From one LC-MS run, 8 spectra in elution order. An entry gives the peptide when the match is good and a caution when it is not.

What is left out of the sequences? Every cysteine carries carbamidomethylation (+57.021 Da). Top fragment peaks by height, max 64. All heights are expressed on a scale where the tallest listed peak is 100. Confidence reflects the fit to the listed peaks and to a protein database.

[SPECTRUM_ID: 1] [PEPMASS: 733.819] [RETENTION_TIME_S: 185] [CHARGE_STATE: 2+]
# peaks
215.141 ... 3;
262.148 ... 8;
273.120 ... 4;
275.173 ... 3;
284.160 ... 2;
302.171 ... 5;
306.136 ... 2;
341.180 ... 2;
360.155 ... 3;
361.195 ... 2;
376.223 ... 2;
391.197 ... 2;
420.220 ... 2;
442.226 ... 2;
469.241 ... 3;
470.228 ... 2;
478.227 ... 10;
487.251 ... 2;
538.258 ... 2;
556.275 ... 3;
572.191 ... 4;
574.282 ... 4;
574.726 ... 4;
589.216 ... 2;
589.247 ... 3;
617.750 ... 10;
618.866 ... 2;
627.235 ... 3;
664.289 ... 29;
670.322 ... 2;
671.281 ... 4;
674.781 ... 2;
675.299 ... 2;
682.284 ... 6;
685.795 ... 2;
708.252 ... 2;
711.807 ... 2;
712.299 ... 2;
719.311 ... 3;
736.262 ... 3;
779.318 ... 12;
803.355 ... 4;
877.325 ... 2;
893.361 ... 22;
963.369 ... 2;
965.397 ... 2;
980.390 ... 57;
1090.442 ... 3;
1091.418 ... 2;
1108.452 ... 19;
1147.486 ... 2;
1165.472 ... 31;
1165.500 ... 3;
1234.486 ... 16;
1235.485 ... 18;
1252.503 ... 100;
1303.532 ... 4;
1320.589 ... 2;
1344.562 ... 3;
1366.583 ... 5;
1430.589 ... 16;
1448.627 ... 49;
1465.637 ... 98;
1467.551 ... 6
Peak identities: 262.148 [y2], 391.197 [y3], 478.227 [y4], 664.289 [y6], 779.318 [y7], 893.361 [y8], 980.390 [y9], 1108.452 [y10], 1165.472 [y11], 1252.503 [y12], 215.141 [b2], 302.171 [b3], 487.251 [b5], 574.282 [b6], 803.355 [b8], 963.369 [y9-NH3], 1090.442 [y10-H2O], 1091.418 [y10-NH3], 574.726 [y11-NH3^2], 1234.486 [y12-H2O], 1235.485 [y12-NH3], 617.750 [y12-H2O^2], 674.781 [y13-NH3^2], 284.160 [b3-H2O], 341.180 [b4-H2O], 469.241 [b5-H2O], 470.228 [b5-NH3], 556.275 [b6-H2O], 670.322 [b7-H2O], 273.120 [SGQ internal]
Candidates:
1) TLSGQSNDGESESR [almost certain]

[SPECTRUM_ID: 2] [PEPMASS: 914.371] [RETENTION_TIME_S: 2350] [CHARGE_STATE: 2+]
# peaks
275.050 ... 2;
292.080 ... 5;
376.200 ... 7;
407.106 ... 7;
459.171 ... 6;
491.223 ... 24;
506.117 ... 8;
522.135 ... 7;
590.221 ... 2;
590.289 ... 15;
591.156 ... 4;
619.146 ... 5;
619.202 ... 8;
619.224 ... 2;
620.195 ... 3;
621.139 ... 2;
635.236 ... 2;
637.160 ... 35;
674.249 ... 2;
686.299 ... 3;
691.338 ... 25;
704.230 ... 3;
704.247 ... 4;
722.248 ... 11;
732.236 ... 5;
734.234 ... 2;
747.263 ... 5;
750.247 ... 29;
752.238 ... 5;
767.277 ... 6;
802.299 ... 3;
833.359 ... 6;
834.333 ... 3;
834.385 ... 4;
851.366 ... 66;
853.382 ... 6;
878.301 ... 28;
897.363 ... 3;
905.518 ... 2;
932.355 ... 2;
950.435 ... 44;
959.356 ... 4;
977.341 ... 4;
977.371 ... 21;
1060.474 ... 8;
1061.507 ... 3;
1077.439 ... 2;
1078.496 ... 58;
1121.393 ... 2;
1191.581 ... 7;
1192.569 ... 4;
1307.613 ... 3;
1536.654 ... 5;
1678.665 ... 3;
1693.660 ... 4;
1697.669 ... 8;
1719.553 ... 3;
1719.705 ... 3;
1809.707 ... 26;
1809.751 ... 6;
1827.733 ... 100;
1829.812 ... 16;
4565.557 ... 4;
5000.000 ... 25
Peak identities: 376.200 [y3], 491.223 [y4], 590.289 [y5], 691.338 [y6], 851.366 [y7], 950.435 [y8], 1078.496 [y9], 1191.581 [y10], 1536.654 [y13], 292.080 [b2], 407.106 [b3], 522.135 [b4], 637.160 [b5], 750.247 [b6], 878.301 [b7], 977.371 [b8], 833.359 [y7-H2O], 834.333 [y7-NH3], 1060.474 [y9-H2O], 1678.665 [y14-H2O], 619.146 [b5-H2O], 732.236 [b6-H2O], 959.356 [b8-H2O], 722.248 [a6], 1827.733 [precursor], 459.171 [DDDI internal], 506.117 [CDDD internal]
Candidates:
1) MCDDDIQVCTVDNSR [almost certain]

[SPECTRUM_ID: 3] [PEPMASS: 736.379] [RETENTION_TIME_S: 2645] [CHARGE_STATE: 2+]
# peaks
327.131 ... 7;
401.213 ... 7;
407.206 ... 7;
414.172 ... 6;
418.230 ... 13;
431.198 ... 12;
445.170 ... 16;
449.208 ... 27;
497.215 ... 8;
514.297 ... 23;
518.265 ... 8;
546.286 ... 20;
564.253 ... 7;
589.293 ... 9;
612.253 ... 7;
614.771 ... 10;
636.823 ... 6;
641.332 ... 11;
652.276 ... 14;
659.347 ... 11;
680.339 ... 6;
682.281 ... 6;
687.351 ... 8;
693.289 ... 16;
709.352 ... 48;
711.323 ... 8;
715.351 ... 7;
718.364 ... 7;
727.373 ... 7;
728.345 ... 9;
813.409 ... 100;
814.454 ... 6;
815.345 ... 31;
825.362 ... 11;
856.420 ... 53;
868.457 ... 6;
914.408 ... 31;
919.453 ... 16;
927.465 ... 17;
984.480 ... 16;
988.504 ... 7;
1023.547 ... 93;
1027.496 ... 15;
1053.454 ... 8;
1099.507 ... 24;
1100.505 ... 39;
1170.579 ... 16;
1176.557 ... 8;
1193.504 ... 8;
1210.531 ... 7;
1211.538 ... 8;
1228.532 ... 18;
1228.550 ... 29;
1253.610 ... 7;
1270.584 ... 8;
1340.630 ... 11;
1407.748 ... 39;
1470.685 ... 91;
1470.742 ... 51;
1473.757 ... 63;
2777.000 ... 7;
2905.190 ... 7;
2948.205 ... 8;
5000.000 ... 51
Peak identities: 401.213 [y3], 514.297 [y4], 813.409 [y7], 407.206 [y7^2], 1023.547 [y9], 1170.579 [y10], 449.208 [b4], 659.347 [b6], 1253.610 [y11-H2O], 431.198 [b4-H2O], 641.332 [b6-H2O], 727.373 [precursor-H2O^2]
Candidates:
1) ISTM[Oxidation]PIPSDIPER [highly likely]

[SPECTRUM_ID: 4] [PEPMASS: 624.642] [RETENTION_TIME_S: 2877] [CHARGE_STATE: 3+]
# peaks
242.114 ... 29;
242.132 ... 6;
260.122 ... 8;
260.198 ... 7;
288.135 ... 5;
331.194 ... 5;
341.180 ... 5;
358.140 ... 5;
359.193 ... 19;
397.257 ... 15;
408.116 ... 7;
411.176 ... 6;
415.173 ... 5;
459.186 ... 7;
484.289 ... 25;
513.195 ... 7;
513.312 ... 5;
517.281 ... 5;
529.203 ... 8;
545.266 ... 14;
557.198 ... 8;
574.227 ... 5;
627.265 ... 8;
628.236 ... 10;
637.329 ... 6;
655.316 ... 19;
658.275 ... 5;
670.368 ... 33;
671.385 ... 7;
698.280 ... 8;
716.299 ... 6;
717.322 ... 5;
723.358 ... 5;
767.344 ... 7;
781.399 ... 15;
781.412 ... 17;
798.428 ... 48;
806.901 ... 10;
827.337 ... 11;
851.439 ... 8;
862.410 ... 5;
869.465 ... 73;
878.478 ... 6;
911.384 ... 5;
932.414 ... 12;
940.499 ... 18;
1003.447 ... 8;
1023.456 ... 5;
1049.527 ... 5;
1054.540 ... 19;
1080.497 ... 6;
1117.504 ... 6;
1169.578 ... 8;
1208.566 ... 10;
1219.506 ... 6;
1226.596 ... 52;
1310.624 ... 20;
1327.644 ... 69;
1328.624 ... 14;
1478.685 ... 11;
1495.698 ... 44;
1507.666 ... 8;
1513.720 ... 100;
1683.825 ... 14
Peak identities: 260.198 [y2], 397.257 [y3], 484.289 [y4], 670.368 [y5], 798.428 [y6], 869.465 [y7], 940.499 [y8], 1054.540 [y9], 1169.578 [y10], 1226.596 [y11], 1327.644 [y12], 1513.720 [y13], 806.901 [y14^2], 1683.825 [y15], 260.122 [b3], 359.193 [b4], 932.414 [b9], 1003.447 [b10], 781.399 [y6-NH3], 1310.624 [y12-NH3], 655.316 [y12-H2O^2], 1495.698 [y13-H2O], 242.114 [b3-H2O], 341.180 [b4-H2O], 288.135 [WT internal], 411.176 [WSH internal]
Candidates:
1) TSAVWTGDNAAQWSHLK [almost certain]

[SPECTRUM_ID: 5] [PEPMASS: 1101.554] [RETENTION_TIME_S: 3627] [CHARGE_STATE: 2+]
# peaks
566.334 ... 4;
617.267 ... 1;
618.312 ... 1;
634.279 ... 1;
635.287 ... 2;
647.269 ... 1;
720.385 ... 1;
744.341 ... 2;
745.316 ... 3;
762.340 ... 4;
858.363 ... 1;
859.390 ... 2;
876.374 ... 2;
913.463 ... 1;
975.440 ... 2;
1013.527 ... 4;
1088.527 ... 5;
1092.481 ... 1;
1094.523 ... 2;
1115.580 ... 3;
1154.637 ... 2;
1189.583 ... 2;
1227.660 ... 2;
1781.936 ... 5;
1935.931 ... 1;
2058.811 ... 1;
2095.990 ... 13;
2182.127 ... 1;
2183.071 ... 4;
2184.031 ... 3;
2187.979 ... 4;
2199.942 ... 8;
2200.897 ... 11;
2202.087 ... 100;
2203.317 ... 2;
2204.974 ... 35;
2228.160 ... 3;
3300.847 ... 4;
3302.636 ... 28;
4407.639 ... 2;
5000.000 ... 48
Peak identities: 618.312 [y5], 1013.527 [y9], 1227.660 [y11], 1781.936 [y16], 647.269 [b6], 876.374 [b8], 975.440 [b9], 1088.527 [b10], 1189.583 [b11], 858.363 [b8-H2O], 2202.087 [precursor]
Candidates:
1) FEGSPETQVITPANLNEEVK [highly likely]

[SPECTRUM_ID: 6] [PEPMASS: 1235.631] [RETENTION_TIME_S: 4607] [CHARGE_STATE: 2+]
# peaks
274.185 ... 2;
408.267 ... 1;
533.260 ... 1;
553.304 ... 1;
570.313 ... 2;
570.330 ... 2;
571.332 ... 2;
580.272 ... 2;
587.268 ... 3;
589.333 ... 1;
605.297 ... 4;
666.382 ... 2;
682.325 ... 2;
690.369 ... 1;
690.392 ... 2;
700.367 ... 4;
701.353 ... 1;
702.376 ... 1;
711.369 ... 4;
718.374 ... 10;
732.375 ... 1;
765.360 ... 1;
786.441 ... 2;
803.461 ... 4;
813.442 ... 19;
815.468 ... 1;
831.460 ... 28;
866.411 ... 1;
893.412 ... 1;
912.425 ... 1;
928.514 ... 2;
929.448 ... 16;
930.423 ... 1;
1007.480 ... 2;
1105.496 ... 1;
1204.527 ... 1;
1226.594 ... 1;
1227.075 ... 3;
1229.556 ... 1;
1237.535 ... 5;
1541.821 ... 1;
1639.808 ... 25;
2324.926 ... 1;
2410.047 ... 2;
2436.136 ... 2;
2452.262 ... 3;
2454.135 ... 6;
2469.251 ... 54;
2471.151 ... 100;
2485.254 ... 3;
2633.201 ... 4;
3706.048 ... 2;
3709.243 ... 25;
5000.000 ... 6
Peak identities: 274.185 [y2], 533.260 [y5], 929.448 [y9], 1639.808 [y16], 605.297 [b5], 718.374 [b6], 831.460 [b7], 928.514 [b8], 1541.821 [b14], 912.425 [y9-NH3], 1226.594 [y12-H2O], 700.367 [b6-H2O], 701.353 [b6-NH3], 813.442 [b7-H2O], 803.461 [a7]
Candidates:
1) TFNLELLPPNSTTIPANNSGDVR [highly likely]

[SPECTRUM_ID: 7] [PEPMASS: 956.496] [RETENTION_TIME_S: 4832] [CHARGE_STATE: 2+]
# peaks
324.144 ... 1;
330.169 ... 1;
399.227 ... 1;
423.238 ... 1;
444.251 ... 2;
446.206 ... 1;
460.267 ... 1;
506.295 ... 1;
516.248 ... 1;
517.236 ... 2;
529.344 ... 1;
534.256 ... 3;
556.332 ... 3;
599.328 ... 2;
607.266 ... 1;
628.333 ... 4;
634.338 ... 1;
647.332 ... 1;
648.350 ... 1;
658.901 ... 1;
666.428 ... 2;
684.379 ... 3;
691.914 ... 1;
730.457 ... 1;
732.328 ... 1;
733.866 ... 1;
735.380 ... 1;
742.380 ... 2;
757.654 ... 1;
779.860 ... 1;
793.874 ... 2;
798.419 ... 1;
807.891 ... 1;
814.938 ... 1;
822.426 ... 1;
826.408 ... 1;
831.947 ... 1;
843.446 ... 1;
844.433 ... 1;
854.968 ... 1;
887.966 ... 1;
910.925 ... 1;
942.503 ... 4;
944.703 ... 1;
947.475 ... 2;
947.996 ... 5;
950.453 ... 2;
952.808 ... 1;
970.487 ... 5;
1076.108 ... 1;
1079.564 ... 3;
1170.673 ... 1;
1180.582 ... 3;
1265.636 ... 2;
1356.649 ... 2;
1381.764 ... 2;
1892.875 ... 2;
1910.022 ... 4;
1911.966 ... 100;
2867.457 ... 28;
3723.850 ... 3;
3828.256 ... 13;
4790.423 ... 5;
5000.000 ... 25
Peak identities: 628.333 [y5], 742.380 [y6], 843.446 [y7], 942.503 [y8], 1079.564 [y9], 1265.636 [y10], 534.256 [b5], 647.332 [b6], 970.487 [b8], 826.408 [y7-NH3], 516.248 [b5-H2O], 947.475 [precursor-H2O^2], 1911.966 [precursor]
Candidates:
1) DAISFIWHVTNPEQVR [highly likely]

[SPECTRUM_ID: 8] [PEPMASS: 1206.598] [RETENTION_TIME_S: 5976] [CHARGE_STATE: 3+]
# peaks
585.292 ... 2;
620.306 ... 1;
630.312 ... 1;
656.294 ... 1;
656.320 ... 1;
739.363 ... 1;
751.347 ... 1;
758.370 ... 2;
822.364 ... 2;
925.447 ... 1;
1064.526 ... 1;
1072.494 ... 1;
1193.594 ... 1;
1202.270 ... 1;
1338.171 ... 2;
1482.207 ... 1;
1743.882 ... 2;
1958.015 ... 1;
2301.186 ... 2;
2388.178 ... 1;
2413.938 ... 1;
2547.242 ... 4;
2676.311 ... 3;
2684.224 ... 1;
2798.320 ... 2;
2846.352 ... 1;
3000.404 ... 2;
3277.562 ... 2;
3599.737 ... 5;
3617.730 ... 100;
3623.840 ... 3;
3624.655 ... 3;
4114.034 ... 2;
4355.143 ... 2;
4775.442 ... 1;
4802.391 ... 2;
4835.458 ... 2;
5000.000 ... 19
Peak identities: 1743.882 [y16], 1958.015 [y18], 1193.594 [y23^2], 1338.171 [y25^2], 585.292 [b5], 656.320 [b6], 1072.494 [b9], 739.363 [b7-H2O], 925.447 [b8-H2O], 3617.730 [precursor]
Candidates:
1) ELVNEATWECSGNGITLQAMDSSHVALVSLVMR [about even]

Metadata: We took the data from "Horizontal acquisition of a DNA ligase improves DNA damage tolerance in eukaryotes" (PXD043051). Sample organism: Adineta vaga. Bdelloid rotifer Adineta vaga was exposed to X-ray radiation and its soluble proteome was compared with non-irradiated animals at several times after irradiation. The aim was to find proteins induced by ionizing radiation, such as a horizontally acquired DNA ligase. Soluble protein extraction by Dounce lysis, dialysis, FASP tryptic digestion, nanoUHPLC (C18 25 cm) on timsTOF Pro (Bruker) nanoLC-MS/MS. Experimental condition: material: whole animal soluble protein extract. Digested with trypsin. Tandem mass spectra were obtained on timsTOF Pro.